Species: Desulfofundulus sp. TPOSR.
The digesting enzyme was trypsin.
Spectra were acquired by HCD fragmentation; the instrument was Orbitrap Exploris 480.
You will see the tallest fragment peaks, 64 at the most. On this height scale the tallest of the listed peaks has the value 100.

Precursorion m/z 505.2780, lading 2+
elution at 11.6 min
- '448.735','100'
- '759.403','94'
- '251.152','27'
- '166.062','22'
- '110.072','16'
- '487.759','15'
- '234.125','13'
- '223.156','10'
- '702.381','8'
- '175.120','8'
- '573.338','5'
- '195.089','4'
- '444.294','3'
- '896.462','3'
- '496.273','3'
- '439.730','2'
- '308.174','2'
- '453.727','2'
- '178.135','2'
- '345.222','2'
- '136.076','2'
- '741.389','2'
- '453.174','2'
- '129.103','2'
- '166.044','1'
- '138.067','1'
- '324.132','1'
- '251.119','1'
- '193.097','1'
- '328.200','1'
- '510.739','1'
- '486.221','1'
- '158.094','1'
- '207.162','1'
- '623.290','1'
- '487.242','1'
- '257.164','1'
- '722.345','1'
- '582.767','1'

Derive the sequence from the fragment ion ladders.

At charge 2+, a precursor m/z of 505.2780 gives a neutral mass of 1008.541 Da.

The y series goes from the C-terminus, and its starting value is water plus a proton (19.018):
y1 175.120: +156.102 = R
y3 345.222: +170.102 = a gap that fits A + V, or G + L/I (order open)
y4 444.294: +99.072 = V
y5 573.338: +129.044 = E
y6 702.381: +129.043 = E
y7 759.403: +57.022 = G
y8 896.462: +137.059 = H
Beyond the last y ion, up to the whole peptide (MH+): 113.09 = L/I

b ions read from the N-terminal end; the starting point is a proton (1.007):
b2 251.152: +250.145 = a gap that fits H + L/I (order open)
b3 308.174: +57.022 = G

That gives LHGEEV{170.102}R; these steps do not settle the rest. Each L may be isoleucine.

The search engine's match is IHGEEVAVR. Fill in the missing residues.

170.102 = AV (calculated 170.106)
Peptide mass: 1008.535 Da (calculated).

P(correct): 99%
Assignments:
mz,ion
110.072,imm H
158.094,y1-NH3
175.120,y1
195.089,HG internal
223.156,a2
251.152,b2
257.164,y2-NH3
308.174,b3
324.132,HGE internal
328.200,y3-NH3
345.222,y3
439.730,y8-H2O++
444.294,y4
448.735,y8++
453.174,HGEE internal
496.273,parent-H2O++
573.338,y5
702.381,y6
741.389,y7-H2O
759.403,y7
896.462,y8